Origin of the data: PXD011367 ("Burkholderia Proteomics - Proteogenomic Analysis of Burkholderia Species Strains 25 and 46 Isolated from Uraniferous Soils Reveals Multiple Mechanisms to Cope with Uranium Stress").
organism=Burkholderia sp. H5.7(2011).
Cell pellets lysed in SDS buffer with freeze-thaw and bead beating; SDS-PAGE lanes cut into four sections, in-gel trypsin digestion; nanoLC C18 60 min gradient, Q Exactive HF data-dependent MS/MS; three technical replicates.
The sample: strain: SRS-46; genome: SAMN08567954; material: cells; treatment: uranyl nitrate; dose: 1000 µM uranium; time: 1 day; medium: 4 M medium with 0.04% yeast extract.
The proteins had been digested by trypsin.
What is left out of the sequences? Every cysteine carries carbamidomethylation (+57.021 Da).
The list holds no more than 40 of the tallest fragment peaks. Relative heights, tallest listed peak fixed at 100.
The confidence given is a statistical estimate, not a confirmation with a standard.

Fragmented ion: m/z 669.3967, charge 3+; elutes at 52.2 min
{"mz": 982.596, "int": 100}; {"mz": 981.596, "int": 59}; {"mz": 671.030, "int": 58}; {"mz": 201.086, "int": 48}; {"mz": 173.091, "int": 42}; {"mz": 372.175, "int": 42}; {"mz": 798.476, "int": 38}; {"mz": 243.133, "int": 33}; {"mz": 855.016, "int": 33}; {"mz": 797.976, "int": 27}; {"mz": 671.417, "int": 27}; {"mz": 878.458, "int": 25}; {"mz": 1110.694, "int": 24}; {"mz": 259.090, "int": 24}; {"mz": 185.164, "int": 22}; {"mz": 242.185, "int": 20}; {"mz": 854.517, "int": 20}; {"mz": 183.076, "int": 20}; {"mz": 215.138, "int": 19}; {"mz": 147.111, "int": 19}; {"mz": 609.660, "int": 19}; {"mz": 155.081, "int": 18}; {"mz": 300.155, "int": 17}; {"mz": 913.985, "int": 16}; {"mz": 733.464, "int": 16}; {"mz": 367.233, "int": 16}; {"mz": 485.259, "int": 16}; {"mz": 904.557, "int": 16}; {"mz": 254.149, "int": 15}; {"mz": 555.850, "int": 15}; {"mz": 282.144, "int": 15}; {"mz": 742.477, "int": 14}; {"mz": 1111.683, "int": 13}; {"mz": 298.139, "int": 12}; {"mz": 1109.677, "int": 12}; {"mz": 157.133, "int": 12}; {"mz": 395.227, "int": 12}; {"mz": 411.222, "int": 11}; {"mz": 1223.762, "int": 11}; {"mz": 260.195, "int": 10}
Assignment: EAVIEEIIKPTLPAELIK
Confidence: fairly confident
Modifications: none
Theoretical neutral mass: 2005.1711 Da
Mass error: -1.4 ppm
Cleavages seen: 6 of 17
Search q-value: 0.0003
Protein match: S-adenosylmethionine synthase (metK, A0AB73FU94)
Residues: 204-221
Observed mass: 2005.168 Da
Peak identities: 147.111 y1+, 260.195 y2+, 981.596 y9+, 1109.677 y10+, 201.086 b2+, 300.155 b3+, 242.185 y2-H2O+, 183.076 b2-H2O+, 282.144 b3-H2O+, 395.227 b4-H2O+, 173.091 a2+, 298.139 internal PAE, 372.175 internal IEE, 411.222 internal LPAE, 485.259 internal IEEI